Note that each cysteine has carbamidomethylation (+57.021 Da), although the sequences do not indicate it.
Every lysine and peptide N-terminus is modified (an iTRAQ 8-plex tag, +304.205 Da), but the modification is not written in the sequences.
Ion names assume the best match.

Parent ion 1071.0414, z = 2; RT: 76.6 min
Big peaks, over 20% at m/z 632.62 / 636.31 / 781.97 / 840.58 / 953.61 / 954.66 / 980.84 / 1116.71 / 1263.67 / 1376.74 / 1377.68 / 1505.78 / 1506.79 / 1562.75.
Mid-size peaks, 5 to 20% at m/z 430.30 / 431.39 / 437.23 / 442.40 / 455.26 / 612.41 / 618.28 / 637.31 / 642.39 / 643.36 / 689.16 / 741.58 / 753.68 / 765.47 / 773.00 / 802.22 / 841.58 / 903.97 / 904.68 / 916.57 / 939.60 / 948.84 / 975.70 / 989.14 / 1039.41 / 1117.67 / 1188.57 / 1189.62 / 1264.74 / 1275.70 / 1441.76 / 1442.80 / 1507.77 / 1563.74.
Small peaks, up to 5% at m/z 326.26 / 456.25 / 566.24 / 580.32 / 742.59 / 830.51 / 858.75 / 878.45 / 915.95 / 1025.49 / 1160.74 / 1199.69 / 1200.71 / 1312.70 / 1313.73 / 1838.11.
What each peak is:
442.40 → b1
612.41 → b3
618.28 → y5-H2O
632.62 → b8++
636.31 → y5
637.31 → y5 M+1
741.58 → b4
742.59 → b4 M+1
753.68 → b10++
765.47 → y6
840.58 → b5
841.58 → b5 M+1
878.45 → y7
953.61 → b6
954.66 → b6 M+1
980.84 → b14++
1025.49 → y8
1116.71 → b7
1117.67 → b7 M+1
1188.57 → y9
1189.62 → y9 M+1
1263.67 → b8
1264.74 → b8 M+1
1376.74 → b9
1505.78 → b10
1506.79 → b10 M+1
Interpretation: HGLEVIYM[+15.9949]IEPIDEY [high]
PTMs: oxidation on M8; Elemental formula: C91[13C]7H149N20[15N]O30S; Theoretical neutral mass: 2140.0705 Da; Explained intensity: 64%; Backbone bonds with an ion: 10 of 14; Observed mass: 2140.068 Da; Cleavage: one end was not made by the enzyme

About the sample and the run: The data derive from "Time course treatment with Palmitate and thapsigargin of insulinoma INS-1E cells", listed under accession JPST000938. Sampled organism(s): Rattus rattus. Conditions of this sample: material: INS-1E insulinoma cells; strain: INS-1E. Peptides were generated by digestion with trypsin. MS/MS on LTQ Orbitrap Velos, fragmentation by CID. Fragment m/z values are accurate only to about 0.5.